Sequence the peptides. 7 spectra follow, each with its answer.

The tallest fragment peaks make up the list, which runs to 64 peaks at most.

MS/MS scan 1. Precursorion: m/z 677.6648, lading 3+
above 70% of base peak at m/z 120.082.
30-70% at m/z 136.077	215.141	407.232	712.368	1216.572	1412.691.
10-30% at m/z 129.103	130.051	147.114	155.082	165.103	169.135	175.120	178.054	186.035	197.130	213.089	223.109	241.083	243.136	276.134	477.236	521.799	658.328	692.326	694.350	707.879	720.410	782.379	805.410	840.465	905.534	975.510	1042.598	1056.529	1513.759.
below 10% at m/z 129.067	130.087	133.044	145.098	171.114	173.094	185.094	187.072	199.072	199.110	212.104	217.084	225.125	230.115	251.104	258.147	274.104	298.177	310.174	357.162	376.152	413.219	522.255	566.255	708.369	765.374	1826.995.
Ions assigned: 120.082 = imm(F); 215.141 = a2; 1216.572 = y10; 712.368 = y6; 1412.691 = y12; 129.103 = y1-H2O; 243.136 = b2; 840.465 = y7; 1056.529 = y9; 147.114 = y1; 658.328 = y11^2; 1513.759 = y13; 694.350 = y6-H2O; 130.087 = y1-NH3; 258.147 = y2-H2O; 413.219 = y3; 225.125 = b2-H2O; 298.177 = int TPV; 133.044 = imm(C(cam)); 357.162 = int PVC[+57.0215]
Candidate sequences:
1) ELFQTPVC[+57.0215]TDKPTTHEK, confident
Taxon: Homo sapiens

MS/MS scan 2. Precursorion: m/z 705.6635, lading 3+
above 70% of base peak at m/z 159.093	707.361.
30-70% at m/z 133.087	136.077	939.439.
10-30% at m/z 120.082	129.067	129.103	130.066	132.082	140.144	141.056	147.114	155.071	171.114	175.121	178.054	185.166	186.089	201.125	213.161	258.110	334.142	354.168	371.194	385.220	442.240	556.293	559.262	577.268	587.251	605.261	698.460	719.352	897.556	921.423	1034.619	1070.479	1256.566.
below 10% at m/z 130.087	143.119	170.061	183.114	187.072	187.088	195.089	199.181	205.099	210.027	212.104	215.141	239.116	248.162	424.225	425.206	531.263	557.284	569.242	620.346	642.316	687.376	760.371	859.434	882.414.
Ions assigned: 159.093 = imm(W); 939.439 = y8; 136.077 = imm(Y); 171.114 = b2; 719.352 = y6; 1070.479 = y9; 129.103 = y1-H2O; 120.082 = imm(F); 556.293 = y5; 442.240 = y4; 186.089 = int GQ; 147.114 = y1; 921.423 = y8-H2O; 1256.566 = y10; 129.067 = int GA; 334.142 = int FGE; 385.220 = y3; 187.072 = int GE; 859.434 = b9; 557.284 = b6-NH3; 143.119 = a2; 239.116 = int HT; 882.414 = y7; 130.087 = y1-NH3; 195.089 = int GH; 248.162 = y2; 760.371 = b8; 205.099 = int FG
Candidate sequences:
1) LGAGQFGEVWMGYYNGHTK, confident
Taxon: Homo sapiens

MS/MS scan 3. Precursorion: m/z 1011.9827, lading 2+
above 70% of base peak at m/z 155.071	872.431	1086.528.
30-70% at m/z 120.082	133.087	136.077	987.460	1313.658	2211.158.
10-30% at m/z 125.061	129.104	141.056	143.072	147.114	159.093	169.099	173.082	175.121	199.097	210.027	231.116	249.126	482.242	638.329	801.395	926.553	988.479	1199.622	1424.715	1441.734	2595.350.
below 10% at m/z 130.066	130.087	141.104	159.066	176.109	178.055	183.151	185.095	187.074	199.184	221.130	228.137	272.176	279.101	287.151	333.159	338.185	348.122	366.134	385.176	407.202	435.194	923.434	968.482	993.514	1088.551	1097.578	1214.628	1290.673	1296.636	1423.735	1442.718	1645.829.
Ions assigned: 1086.528 = y10; 872.431 = y8; 120.082 = imm(F); 136.077 = imm(Y); 987.460 = y9; 1313.658 = y12; 1199.622 = y11; 175.121 = y1; 638.329 = y6; 801.395 = y7; 1424.715 = y13-NH3; 231.116 = b2-H2O; 482.242 = y4; 1441.734 = y13; 249.126 = b2; 333.159 = int GFQ; 221.130 = a2; 228.137 = int NI; 1645.829 = y15; 338.185 = y2; 1423.735 = y13-H2O; 187.074 = int EG; 1296.636 = y12-NH3; 407.202 = y3-H2O; 435.194 = b4
Candidate sequences:
1) FTEGFQNIVDAYGVGSYR, confident
Taxon: Homo sapiens

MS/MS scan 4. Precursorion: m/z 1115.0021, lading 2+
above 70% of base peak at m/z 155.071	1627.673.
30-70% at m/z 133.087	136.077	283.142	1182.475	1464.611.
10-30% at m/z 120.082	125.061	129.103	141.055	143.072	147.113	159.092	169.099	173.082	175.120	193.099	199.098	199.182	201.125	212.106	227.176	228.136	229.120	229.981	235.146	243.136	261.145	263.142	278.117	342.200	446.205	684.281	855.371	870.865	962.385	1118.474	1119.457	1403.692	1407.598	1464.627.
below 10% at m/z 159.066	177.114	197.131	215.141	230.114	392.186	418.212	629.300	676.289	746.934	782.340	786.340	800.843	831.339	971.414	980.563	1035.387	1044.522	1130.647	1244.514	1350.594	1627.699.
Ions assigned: 1627.673 = b15; 136.077 = imm(Y); 1182.475 = b11; 283.142 = int PAN; 1464.611 = b14; 1118.474 = b11-CH4SO; 446.205 = int PANY; 120.082 = imm(F); 261.145 = y2; 243.136 = y2-H2O; 278.117 = b3; 684.281 = b7; 855.371 = b16-NH3^2; 193.099 = a2; 392.186 = int YVE; 1035.387 = b10; 831.339 = b8
Candidate sequences:
1) GYGPDGHFGM[+15.9949]FPANYVELIE, fairly confident
Taxon: Homo sapiens

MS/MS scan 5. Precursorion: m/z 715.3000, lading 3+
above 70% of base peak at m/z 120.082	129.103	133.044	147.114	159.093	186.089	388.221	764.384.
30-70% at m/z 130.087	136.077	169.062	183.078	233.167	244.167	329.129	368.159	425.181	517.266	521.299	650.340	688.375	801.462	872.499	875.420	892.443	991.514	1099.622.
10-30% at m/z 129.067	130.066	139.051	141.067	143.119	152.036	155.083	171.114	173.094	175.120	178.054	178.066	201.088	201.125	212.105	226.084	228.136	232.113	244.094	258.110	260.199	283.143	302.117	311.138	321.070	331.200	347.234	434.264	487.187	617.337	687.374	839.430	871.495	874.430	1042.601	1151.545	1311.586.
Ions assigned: 133.044 = imm(C(cam)); 129.103 = y1-H2O; 147.114 = y1; 159.093 = imm(W); 764.384 = y7; 186.089 = b2; 892.443 = y8; 875.420 = y8-NH3; 521.299 = y5; 169.062 = b2-NH3; 130.087 = y1-NH3; 991.514 = y9; 650.340 = y6; 874.430 = y8-H2O; 434.264 = y4; 1151.545 = y10; 347.234 = y3; 260.199 = y2; 1311.586 = y11
Candidate sequences:
1) GQWDC[+57.0215]SVC[+57.0215]C[+57.0215]VQNESSSLK, confident
Taxon: Homo sapiens

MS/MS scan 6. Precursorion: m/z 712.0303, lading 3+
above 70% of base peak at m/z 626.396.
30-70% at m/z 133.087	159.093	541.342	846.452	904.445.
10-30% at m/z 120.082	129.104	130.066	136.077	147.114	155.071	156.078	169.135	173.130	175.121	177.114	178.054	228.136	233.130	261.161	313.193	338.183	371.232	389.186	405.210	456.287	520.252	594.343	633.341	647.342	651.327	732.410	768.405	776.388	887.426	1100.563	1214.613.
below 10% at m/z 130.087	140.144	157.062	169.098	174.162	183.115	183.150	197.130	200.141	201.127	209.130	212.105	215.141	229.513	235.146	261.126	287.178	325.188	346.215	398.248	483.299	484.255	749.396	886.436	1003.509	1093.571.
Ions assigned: 904.445 = y7; 175.121 = y1; 1100.563 = y9; 776.388 = y6; 1214.613 = y10; 647.342 = y5; 887.426 = y7-NH3; 405.210 = y3; 1003.509 = y8; 886.436 = y7-H2O
Candidate sequences:
1) STPPPNNLVNPVQELETER, fairly confident
Taxon: Homo sapiens

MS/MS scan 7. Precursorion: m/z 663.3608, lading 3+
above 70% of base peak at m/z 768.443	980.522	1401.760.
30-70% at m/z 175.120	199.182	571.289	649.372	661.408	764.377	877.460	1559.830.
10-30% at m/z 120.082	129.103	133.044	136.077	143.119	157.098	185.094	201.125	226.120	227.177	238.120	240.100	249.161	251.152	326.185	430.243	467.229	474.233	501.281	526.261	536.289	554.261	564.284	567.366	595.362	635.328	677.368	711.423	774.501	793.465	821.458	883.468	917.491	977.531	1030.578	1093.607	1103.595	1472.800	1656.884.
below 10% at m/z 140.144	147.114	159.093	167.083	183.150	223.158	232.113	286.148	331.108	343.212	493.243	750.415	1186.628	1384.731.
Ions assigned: 175.120 = y1; 136.077 = imm(Y); 917.491 = y7; 821.458 = b7; 595.362 = b5; 567.366 = a5; 793.465 = a7; 1030.578 = y8; 1186.628 = b10
Candidate sequences:
1) REVPIPEHIDIYHLTR, fairly confident
Taxon: Homo sapiens

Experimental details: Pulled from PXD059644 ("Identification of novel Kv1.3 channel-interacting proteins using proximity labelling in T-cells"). The material is from Homo sapiens. Proximity-labelling proteomics to find proteins interacting with the Kv1.3 potassium channel in Jurkat T cells. TurboID was fused to the N or C terminus of Kv1.3, or to a C-terminal fusion lacking the PDZ-binding motif, and stably expressed. Biotinylated proteins (streptavidin pull-down) and whole-cell proteomes were compared with untransduced control cells (n=3 per group). Digested with trypsin. The experiment used Q Exactive as its mass spectrometer. Multiply charged fragments may be listed at their singly charged m/z, since the data were charge-deconvoluted.